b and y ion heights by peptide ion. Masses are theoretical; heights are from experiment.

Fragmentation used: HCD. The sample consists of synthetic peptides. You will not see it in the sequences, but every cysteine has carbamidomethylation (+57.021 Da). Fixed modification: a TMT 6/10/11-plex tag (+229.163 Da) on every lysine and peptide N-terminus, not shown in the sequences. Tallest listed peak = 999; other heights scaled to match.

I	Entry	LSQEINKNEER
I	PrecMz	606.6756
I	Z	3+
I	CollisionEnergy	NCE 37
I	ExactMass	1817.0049
175.119=939 "y1"
304.162=999 "y2"
343.254=350 "b1"
430.286=190 "b2"
433.204=60 "y3"
452.756=50 "y5^2+"
509.778=80 "y6^2+"
547.247=110 "y4"
558.345=330 "b3"
566.320=480 "y7^2+"
630.841=80 "y8^2+"
636.390=240 "b7^2+"
687.387=709 "b4"
693.411=260 "b8^2+"
694.870=120 "y9^2+"
738.386=689 "y10^2+"
757.933=809 "b9^2+"
800.472=200 "b5"
822.454=909 "b10^2+"
904.505=70 "y5"
914.514=80 "b6"
1018.548=80 "y6"
1131.632=40 "y7"
1260.675=40 "y8"
1388.733=30 "y9"
1475.765=40 "y10"

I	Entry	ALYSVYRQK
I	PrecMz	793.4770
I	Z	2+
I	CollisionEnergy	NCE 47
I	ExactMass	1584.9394
301.207=999 "b1"
376.276=270 "y1"
414.291=559 "b2"
504.334=200 "y2"
541.813=20 "b7^2+"
577.355=350 "b3"
660.435=30 "y3"
664.387=430 "b4"
763.455=160 "b5"
823.499=40 "y4"
922.567=20 "y5"
926.518=70 "b6"
1009.599=50 "y6"
1082.620=30 "b7"
1172.662=40 "y7"
1285.747=30 "y8"

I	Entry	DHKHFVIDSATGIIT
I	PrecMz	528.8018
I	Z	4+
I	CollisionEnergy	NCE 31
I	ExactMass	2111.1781
120.066=300 "y1"
233.150=311 "y2"
326.196=44 "b4^3+"
345.197=78 "b1"
375.219=144 "b5^3+"
408.241=178 "b6^3+"
420.261=33 "b3^2+"
445.936=144 "b7^3+"
484.278=300 "b8^3+"
488.790=122 "b4^2+"
513.289=566 "b9^3+"
536.968=278 "b10^3+"
562.324=155 "b5^2+"
570.651=178 "b11^3+"
589.658=655 "b12^3+"
590.003=633 "y14^3+"
611.858=222 "b6^2+"
627.353=44 "b13^3+"
668.401=133 "b7^2+"
725.914=211 "b8^2+"
769.430=100 "b9^2+"
804.949=144 "b10^2+"
855.472=78 "b11^2+"
883.983=999 "b12^2+"
884.501=943 "y14^2+"
940.525=67 "b13^2+"

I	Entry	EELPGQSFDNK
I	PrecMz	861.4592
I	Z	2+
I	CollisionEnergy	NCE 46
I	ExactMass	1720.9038
359.213=799 "b1"
376.276=120 "y1"
488.255=999 "b2"
490.319=220 "y2"
601.339=150 "b3"
605.346=50 "y3"
698.392=20 "b4"
752.414=30 "y4"
755.414=20 "b5"
839.446=30 "y5"
883.472=10 "b6"
1024.526=10 "y7"
1121.579=20 "y8"